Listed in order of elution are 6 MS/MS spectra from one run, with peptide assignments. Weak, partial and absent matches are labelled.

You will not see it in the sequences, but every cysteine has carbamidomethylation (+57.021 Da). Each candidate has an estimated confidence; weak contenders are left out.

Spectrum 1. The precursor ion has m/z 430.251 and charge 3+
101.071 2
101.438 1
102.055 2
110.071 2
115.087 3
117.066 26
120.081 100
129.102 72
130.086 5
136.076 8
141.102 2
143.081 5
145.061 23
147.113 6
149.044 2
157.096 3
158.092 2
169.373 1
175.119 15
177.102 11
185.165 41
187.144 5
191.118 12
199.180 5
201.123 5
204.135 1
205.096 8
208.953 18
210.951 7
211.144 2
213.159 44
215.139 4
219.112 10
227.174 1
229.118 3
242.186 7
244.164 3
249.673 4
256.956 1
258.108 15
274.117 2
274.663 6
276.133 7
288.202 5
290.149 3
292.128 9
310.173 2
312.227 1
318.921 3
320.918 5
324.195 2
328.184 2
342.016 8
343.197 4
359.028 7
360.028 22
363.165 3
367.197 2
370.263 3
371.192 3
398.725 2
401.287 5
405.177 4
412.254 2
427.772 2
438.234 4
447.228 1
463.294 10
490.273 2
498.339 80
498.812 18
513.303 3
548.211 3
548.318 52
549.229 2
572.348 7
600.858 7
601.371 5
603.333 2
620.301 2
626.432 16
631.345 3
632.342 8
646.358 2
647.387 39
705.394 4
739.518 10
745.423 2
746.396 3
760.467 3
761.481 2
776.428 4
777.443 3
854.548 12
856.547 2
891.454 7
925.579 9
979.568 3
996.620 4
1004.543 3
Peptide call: SGFAADLKPILR picked at isotope +1 (0.99)
PTMs: none; Order not fixed by the main ion series: none
Annotated peaks:
m/z 115.087: internal AA-CO
m/z 117.066: a2
m/z 120.081: immonium F
m/z 143.081: internal AA
m/z 145.061: b2
m/z 158.092: y1-NH3
m/z 175.119: y1
m/z 177.102: internal GF-CO
m/z 191.118: internal FA-CO
m/z 199.180: internal IL-CO
m/z 201.123: internal DL-CO
m/z 205.096: internal GF
m/z 211.144: internal PI
m/z 219.112: internal FA
m/z 227.174: internal IL
m/z 229.118: internal DL
m/z 242.186: internal LK
m/z 249.673: y4++
m/z 258.108: internal AAD
m/z 274.117: b3-H2O
m/z 276.133: internal GFA
m/z 288.202: y2
m/z 290.149: internal FAA
m/z 292.128: b3
m/z 363.165: b4
m/z 370.263: y6++
m/z 371.192: internal AADL
m/z 401.287: y3
m/z 405.177: internal FAAD
m/z 427.772: y7++
m/z 463.294: y8++
m/z 498.339: y4
m/z 498.812: y9++
m/z 548.318: b11-H2O++
m/z 549.229: b6
m/z 572.348: y10++
m/z 600.858: y11++
m/z 626.432: y5
m/z 739.518: y6
m/z 854.548: y7
m/z 925.579: y8
m/z 996.620: y9

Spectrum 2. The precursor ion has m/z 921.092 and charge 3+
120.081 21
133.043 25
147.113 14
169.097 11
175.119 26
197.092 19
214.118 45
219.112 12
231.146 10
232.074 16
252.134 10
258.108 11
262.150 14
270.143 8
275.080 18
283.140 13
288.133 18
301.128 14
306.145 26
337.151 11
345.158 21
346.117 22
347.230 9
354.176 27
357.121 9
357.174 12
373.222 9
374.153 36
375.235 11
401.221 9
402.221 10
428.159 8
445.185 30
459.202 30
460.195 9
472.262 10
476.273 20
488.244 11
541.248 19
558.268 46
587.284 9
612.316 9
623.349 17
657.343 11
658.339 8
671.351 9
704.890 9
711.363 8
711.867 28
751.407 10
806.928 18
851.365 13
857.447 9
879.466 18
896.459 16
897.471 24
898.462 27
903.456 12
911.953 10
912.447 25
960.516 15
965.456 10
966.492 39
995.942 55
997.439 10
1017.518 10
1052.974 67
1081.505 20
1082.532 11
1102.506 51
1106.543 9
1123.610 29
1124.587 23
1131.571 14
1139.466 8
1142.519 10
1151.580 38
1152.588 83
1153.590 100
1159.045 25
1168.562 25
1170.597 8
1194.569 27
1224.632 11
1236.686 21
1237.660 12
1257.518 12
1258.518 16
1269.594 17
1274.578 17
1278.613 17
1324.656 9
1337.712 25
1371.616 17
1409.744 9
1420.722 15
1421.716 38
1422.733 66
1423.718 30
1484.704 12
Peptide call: unknown

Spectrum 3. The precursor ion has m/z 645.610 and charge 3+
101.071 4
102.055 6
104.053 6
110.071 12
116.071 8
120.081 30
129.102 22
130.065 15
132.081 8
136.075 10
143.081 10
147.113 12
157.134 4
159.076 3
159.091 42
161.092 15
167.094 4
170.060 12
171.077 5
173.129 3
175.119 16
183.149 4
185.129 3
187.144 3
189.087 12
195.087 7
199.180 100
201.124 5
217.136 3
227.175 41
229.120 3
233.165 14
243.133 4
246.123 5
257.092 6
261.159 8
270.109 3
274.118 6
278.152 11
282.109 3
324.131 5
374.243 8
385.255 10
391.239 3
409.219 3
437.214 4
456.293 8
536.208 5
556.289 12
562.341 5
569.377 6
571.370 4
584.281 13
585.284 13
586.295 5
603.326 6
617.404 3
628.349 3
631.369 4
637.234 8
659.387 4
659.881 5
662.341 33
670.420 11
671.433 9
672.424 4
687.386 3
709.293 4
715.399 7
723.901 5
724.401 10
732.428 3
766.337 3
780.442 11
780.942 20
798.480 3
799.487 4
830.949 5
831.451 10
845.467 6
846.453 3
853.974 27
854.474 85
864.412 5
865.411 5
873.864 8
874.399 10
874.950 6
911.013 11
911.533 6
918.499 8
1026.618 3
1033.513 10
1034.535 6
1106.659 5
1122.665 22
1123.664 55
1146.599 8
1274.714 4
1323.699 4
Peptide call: no reliable match

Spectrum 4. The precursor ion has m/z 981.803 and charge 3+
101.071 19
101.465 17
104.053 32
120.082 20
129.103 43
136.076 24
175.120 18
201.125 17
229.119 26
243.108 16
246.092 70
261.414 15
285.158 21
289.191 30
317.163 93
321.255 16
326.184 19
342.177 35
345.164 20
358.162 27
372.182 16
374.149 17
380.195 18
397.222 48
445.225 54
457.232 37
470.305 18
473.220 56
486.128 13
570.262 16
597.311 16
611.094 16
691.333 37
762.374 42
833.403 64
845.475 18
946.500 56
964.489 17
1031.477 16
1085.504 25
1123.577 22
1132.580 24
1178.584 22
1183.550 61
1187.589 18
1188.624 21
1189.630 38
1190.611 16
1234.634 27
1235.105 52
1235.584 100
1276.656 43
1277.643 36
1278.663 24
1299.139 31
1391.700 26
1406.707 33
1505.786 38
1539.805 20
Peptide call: MGGVGAPDNLEMGHLTQTWLAASDAEAAK picked at isotope +2 (0.90)
PTMs: none; Order not fixed by the main ion series: M1-G3, G5-A6, P7-T18, S23-E26, A27-K29
Annotated peaks:
m/z 101.071: immonium Q
m/z 104.053: immonium M
m/z 129.103: y1-H2O
m/z 201.125: y2-NH3
m/z 246.092: b3
m/z 285.158: internal GVGA
m/z 289.191: y3
m/z 345.164: b4
m/z 445.225: a6
m/z 473.220: b6
m/z 691.333: y7
m/z 762.374: y8
m/z 833.403: y9
m/z 946.500: y10
m/z 1132.580: y11
m/z 1235.105: y23++
m/z 1299.139: y25++

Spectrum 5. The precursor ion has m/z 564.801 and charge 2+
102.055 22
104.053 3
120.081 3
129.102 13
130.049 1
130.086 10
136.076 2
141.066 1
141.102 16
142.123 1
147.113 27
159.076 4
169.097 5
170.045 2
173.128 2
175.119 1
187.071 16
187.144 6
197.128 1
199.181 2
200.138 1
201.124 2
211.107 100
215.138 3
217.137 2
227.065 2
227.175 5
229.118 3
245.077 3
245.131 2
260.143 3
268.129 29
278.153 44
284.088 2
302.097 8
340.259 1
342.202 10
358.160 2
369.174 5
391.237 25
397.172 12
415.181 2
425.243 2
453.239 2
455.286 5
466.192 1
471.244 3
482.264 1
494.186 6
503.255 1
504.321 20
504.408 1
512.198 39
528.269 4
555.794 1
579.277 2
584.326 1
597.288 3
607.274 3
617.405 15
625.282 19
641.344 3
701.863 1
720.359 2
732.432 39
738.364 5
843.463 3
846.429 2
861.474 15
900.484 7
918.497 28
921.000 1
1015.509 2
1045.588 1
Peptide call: ID[Dehydrated]GEDLLIMK (0.90)
PTMs: dehydration on D2; Order not fixed by the main ion series: none
Annotated peaks:
m/z 102.055: immonium E
m/z 104.053: immonium M
m/z 129.102: y1-H2O
m/z 130.086: y1-NH3
m/z 147.113: y1
m/z 159.076: internal GE-CO
m/z 187.071: internal GE
m/z 199.181: internal LL-CO
m/z 201.124: internal DL-CO
m/z 211.107: b2
m/z 217.137: internal IM-CO
m/z 227.065: internal ED-H2O
m/z 227.175: internal LL
m/z 229.118: internal DL
m/z 245.077: internal ED
m/z 245.131: internal IM
m/z 260.143: y2-H2O
m/z 268.129: b3
m/z 278.153: y2
m/z 284.088: internal D[Dehydrated]GE
m/z 302.097: internal GED
m/z 340.259: internal LLI
m/z 342.202: internal DLL
m/z 358.160: internal EDL
m/z 369.174: a4
m/z 391.237: y3
m/z 397.172: b4
m/z 415.181: internal GEDL
m/z 455.286: internal DLLI
m/z 471.244: internal EDLL
m/z 494.186: b5-H2O
m/z 504.321: y4
m/z 512.198: b5
m/z 555.794: parent-H2O++
m/z 597.288: a6
m/z 607.274: b6-H2O
m/z 617.405: y5
m/z 625.282: b6
m/z 720.359: b7-H2O
m/z 732.432: y6
m/z 738.364: b7
m/z 843.463: y7-H2O
m/z 861.474: y7
m/z 900.484: y8-H2O
m/z 918.497: y8
m/z 1015.509: y9

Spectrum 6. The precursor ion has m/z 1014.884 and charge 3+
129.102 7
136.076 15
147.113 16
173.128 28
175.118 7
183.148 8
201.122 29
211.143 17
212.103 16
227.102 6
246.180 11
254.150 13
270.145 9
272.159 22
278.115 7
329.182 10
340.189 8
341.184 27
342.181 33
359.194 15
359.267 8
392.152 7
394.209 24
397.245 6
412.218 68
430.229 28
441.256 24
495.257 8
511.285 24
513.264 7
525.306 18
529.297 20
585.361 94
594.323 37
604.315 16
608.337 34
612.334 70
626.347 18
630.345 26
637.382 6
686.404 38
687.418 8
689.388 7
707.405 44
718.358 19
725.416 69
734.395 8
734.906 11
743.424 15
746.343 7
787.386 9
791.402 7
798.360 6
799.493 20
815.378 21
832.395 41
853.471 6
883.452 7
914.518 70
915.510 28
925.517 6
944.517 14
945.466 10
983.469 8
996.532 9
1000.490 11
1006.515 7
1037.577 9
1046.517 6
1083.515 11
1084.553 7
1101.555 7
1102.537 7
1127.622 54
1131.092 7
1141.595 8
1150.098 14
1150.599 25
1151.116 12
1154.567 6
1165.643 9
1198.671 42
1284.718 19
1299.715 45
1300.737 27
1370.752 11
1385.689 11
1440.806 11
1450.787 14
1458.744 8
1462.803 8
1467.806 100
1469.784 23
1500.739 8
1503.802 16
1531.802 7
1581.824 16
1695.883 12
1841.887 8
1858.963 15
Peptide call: SIASAVTIPIMVYNNPATANVDLTPELVK picked at isotope +1 (0.99)
PTMs: none; Order not fixed by the main ion series: S1-I2, P9-V12, N20-V21, P25-E26
Annotated peaks:
m/z 129.102: y1-H2O
m/z 136.076: immonium Y
m/z 147.113: y1
m/z 173.128: a2
m/z 183.148: internal IP-CO
m/z 201.122: b2
m/z 211.143: internal IP
m/z 212.103: internal NP
m/z 227.102: internal PE
m/z 246.180: y2
m/z 254.150: b3-H2O
m/z 270.145: internal PAT
m/z 272.159: b3
m/z 278.115: internal YN
m/z 329.182: internal ASAV
m/z 341.184: b4-H2O
m/z 342.181: internal PIM
m/z 359.194: b4
m/z 359.267: y3
m/z 412.218: b5-H2O
m/z 430.229: b5
m/z 511.285: b6-H2O
m/z 529.297: b6
m/z 585.361: y5
m/z 604.315: internal PIMVY
m/z 612.334: b7-H2O
m/z 630.345: b7
m/z 686.404: y6
m/z 718.358: internal PIMVYN
m/z 725.416: b8-H2O
m/z 734.395: y14++
m/z 743.424: b8
m/z 799.493: y7
m/z 914.518: y8
m/z 1127.622: y10
m/z 1141.595: y21-NH3++
m/z 1150.098: y21++
m/z 1150.599: y21++ iso1
m/z 1165.643: b12-H2O
m/z 1198.671: y11
m/z 1299.715: y12
m/z 1370.752: y13
m/z 1450.787: y14-NH3
m/z 1467.806: y14
m/z 1581.824: y15
m/z 1695.883: y16
m/z 1858.963: y17

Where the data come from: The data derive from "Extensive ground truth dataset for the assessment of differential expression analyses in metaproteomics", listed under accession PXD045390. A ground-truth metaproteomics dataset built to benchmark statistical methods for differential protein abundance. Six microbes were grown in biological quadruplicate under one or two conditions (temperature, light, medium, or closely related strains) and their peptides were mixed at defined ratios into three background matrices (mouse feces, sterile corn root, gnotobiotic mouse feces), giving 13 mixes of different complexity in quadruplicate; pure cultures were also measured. Proteolysis was carried out with trypsin. Mass spectrometer Orbitrap Exploris 480, fragmentation HCD.